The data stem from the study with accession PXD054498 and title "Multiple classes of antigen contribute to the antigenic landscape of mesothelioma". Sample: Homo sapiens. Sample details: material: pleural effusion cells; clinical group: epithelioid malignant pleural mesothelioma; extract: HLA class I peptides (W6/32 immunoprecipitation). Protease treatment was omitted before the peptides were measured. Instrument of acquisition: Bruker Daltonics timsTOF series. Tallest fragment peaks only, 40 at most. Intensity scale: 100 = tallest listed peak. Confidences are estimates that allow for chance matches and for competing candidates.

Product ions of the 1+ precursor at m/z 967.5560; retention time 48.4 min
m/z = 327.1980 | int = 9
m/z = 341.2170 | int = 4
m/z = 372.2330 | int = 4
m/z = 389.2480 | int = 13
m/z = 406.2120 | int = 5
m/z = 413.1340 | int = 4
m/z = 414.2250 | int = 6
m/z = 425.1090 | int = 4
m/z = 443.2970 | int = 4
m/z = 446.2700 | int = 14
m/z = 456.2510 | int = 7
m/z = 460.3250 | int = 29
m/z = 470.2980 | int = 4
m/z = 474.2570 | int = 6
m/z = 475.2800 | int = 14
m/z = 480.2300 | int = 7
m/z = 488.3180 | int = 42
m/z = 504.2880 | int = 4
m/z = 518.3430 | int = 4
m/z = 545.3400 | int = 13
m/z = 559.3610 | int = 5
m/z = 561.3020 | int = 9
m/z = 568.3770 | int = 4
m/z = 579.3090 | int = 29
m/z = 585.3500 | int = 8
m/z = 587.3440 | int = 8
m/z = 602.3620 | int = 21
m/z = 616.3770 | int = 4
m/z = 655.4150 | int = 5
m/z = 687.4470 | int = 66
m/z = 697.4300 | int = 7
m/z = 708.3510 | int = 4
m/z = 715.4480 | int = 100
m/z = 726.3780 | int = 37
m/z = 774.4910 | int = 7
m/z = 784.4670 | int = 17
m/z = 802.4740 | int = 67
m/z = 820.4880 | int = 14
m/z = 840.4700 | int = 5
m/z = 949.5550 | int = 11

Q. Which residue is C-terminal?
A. Phenylalanine (F)

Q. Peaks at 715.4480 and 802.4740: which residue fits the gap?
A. The spacing of 87.0260 matches serine (S), whose residue mass is 87.0320.

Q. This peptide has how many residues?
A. Peptide length = 9 residues.

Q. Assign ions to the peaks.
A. 579.3090 [y6]; 726.3780 [y7]; 389.2480 [b3]; 488.3180 [b4]; 545.3400 [b5]; 602.3620 [b6]; 715.4480 [b7]; 802.4740 [b8]; 561.3020 [y6-H2O]; 697.4300 [b7-H2O]; 784.4670 [b8-H2O]; 460.3250 [a4]; 687.4470 [a7]; 774.4910 [a8]; 949.5550 [precursor-H2O]; 327.1980 [int. VGGL]

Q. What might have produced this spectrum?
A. KLFVGGLSF
Probability: 99%

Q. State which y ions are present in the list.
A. y6 and y7.

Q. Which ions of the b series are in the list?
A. b3, b4, b5, b6, b7 and b8.

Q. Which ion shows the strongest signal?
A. The peak at m/z 715.4480 comes from b7, that is, the first 7 residues (KLFVGGL), charge 1+.

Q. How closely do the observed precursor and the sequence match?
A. Calculated m/z 967.5611 implies an error of -5.3 ppm.